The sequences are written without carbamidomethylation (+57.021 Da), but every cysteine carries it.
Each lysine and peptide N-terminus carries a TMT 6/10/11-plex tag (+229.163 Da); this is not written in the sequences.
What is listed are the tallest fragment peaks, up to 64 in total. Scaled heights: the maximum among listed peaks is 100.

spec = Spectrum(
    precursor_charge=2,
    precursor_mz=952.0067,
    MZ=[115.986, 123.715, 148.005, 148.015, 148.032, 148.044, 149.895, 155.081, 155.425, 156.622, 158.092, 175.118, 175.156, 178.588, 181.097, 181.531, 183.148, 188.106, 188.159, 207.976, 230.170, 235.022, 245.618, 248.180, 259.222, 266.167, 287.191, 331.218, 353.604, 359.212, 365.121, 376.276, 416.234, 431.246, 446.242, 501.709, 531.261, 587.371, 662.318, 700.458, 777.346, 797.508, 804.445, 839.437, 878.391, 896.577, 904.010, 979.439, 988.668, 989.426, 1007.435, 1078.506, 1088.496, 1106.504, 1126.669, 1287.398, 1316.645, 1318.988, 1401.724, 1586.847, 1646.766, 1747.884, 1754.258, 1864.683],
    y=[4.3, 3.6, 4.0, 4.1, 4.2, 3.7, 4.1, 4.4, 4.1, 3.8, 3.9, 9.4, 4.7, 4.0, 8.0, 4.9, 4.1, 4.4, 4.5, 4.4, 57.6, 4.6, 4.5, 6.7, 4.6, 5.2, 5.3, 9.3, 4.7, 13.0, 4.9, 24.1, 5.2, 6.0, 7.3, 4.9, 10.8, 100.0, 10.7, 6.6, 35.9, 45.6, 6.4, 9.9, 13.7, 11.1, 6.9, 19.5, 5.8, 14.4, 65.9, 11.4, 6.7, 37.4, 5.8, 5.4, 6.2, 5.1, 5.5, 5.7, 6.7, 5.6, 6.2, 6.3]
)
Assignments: 587.371 y3; 1007.435 b7; 230.170 whole tag; 797.508 y5; 1106.504 b8; 777.346 b5; 376.276 y1; 979.439 a7; 989.426 b7-H2O; 878.391 b6; 359.212 b1; 1078.506 a8; 896.577 y6; 662.318 b4; 331.218 a1; 446.242 b2; 1088.496 b8-H2O; 700.458 y4; 1316.645 b10; 1126.669 y8
Peptide: ESSEDTEVPLPNK
Estimated confidence: 0.99
Other possibilities: -
Mods: only the fixed ones | Formula: C76[13C]8H137N17[15N]2O30 | Calculated mass: 1901.9988 Da | Mass error: +0.0 ppm | Backbone bonds with an ion: 10 of 12 | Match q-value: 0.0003 | Protein's organism: Mus musculus | Stretches of unproven order: S3-E4, P11-N12

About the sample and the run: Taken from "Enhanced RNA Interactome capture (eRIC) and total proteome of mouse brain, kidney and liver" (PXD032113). The sample was prepared from Mus musculus. Protease for the digest: trypsin. What were the spectra measured on? Orbitrap Fusion Lumos.